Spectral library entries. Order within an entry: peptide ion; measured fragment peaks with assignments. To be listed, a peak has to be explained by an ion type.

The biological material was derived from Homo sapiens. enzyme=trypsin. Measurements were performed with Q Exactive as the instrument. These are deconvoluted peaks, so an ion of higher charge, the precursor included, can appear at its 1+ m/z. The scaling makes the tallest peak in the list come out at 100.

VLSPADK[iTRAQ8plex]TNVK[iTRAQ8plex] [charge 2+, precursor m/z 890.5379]
<peaks>
185.165(8.9) a2
213.160(10.2) b2
300.191(4.5) b3
305.211(12.2) tag ion
451.317(30.9) y1
550.384(7.3) y2
664.422(8.2) y3
765.477(21.5) y4
881.542(7.4) parent-H2O++
1015.610(8.4) b7
1197.774(100.0) y5
1312.802(48.2) y6
1329.773(5.0) b10
1480.889(94.7) y8
1567.923(60.9) y9
1681.013(9.3) y10
</peaks>
ID confidence: almost certain